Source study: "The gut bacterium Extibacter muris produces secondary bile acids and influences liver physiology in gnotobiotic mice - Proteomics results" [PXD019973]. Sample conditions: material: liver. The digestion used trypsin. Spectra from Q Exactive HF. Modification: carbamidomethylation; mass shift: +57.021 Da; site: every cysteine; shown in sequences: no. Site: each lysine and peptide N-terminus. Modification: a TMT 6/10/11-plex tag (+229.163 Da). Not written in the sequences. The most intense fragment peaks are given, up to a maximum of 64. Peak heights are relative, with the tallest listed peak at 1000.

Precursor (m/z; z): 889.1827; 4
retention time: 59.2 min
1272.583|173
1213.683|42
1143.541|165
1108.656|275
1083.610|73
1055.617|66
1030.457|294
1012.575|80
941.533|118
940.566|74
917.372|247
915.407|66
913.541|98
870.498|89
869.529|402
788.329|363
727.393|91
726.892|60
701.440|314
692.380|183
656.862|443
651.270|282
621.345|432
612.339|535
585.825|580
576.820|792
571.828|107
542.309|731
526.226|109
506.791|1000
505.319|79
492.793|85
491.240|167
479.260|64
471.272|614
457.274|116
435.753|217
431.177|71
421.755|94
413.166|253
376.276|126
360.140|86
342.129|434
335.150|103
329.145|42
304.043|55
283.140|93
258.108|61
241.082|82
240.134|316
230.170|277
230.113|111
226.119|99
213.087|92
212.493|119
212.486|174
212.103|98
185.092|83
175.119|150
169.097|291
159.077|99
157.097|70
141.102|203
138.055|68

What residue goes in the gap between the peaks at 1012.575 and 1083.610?
The observed gap, 71.035, agrees with the residue mass of alanine (A), 71.037.

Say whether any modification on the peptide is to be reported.
No reportable modification.

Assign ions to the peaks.
506.791 b9^2; 576.820 b11-H2O^2; 542.309 b10^2; 471.272 b8^2; 585.825 b11^2; 612.339 b12-H2O^2; 656.862 b13^2; 621.345 b12^2; 788.329 y6; 240.134 int PAA; 1030.457 y8; 169.097 int PA; 651.270 y5; 230.170 tag ion; 917.372 y7; 435.753 b7^2; 141.102 int PA-CO; 692.380 b14^2; 1272.583 y10; 491.240 y4; 1143.541 y9; 175.119 y1; 941.533 b8; 230.113 int AAS; 335.150 y2; 159.077 int AS; 226.119 int PAG; 913.541 a8; 212.103 int AAS-H2O; 283.140 int PAGG; 727.393 b15-H2O^2 isotope; 870.498 b7; 185.092 int SP; 1012.575 b9; 1083.610 b10; 157.097 int GV; 1055.617 a10; 258.108 int QE; 726.892 b15-H2O^2; 329.145 int EAQ

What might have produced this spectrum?
RPAASSAAAASAAASSPAGGGGEAQELLEHCGVCR - 99%

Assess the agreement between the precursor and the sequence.
Referenced to the computed m/z of 889.1823, the error is +0.5 ppm.

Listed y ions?
y1, y2, y4, y5, y6, y7, y8, y9 and y10.

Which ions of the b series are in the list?
b7, b8, b9, b10, b11, b12, b13 and b14.